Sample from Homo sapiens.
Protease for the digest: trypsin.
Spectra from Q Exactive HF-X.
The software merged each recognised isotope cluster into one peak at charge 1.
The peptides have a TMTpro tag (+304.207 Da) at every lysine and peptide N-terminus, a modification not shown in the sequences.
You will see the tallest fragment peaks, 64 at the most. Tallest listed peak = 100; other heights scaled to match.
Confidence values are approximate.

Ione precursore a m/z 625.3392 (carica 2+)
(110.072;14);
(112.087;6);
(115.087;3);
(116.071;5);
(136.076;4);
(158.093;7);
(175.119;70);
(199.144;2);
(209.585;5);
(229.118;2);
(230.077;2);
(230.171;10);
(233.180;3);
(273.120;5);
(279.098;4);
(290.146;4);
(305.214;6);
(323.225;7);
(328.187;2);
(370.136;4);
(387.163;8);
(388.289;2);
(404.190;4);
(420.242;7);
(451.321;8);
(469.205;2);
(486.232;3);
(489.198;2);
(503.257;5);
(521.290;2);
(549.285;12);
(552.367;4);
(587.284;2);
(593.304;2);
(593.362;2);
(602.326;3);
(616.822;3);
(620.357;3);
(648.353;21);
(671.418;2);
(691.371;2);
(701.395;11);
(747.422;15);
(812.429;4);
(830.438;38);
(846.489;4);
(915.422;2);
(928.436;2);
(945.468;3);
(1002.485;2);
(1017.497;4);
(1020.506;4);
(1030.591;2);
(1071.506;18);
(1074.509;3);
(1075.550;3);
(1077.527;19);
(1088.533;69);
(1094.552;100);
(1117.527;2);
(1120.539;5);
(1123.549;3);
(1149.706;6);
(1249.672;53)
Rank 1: DEVVVNDR
Assignment confidence: firm
Modifications: only the fixed ones; Formula: C46[13C]7H89N13[15N]2O19; Explained intensity: 47%; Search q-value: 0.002; Protein match: Tissue alpha-L-fucosidase (FUCA1, P04066); Taxon: Homo sapiens; Neutral mass: 1248.664 Da; Order not fixed by the main ion series: none
Ions assigned: 175.119 [y1]; 290.146 [y2]; 404.190 [y3]; 503.257 [y4]; 602.326 [y5]; 701.395 [y6]; 830.438 [y7]; 420.242 [b1]; 549.285 [b2]; 648.353 [b3]; 747.422 [b4]; 846.489 [b5]; 158.093 [y1-NH3]; 273.120 [y2-NH3]; 387.163 [y3-NH3]; 486.232 [y4-NH3]; 812.429 [y7-H2O]; 521.290 [a2]; 620.357 [a3]; 616.822 [precursor-NH3++]; 1249.672 [precursor]; 328.187 [internal-EVV]; 112.087 [Imm-R-NH3]; 305.214 [tag ion]